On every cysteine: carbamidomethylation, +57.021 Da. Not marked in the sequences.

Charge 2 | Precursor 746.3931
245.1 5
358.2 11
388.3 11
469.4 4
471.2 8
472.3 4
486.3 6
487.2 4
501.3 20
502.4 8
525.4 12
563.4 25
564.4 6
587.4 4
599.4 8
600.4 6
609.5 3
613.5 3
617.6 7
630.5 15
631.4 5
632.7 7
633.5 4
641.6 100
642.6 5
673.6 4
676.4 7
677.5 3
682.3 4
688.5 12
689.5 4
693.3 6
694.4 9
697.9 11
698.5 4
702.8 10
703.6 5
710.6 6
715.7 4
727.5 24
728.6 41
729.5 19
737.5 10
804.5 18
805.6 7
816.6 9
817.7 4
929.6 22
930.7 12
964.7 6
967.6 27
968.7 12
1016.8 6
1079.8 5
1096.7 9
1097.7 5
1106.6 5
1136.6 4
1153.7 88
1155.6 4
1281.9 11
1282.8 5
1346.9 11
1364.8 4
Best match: PIKGEYGAISNSQK
Estimated confidence: very strong
Elemental formula: C65H106N18O22; Monoisotopic mass: 1490.7729 Da; Cleavages seen: 8 of 13; Specificity: one end was not made by the enzyme; Residues the ladder does not order: G7-A8, S10-K14
Peaks accounted for:
b(5): 525.4
y(5): 563.4
y(5) isotope: 564.4
y(12)^2: 641.6
y(6): 676.4
y(6) isotope: 677.5
b(6): 688.5
b(6) isotope: 689.5
y(13)^2: 697.9
b(7)-H2O: 727.5
prec-H2O^2: 737.5
y(8): 804.5
y(8) isotope: 805.6
b(8): 816.6
b(8) isotope: 817.7
b(9): 929.6
b(9) isotope: 930.7
y(9): 967.6
y(9) isotope: 968.7
y(10): 1096.7
y(10) isotope: 1097.7
y(11)-NH3: 1136.6
y(11): 1153.7
y(12): 1281.9
y(12) isotope: 1282.8

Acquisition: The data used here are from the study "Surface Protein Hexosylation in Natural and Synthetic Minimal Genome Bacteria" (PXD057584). The study covers Mycoplasmoides genitalium G37 and Mycoplasma mycoides subsp. capri str. GM12. Sample conditions: strain: JCVI-Syn3A; material: membrane-enriched cell fraction; genotype: synthetic minimal genome; medium: SP4 medium with 3 mg/mL maltose; time: stationary phase; extract: trypsin/Lys-C digest, C18 cleanup. Proteolysis: trypsin. Data acquired on LTQ Orbitrap Velos Pro. Fragment masses are of low resolution, good to about 0.5 m/z.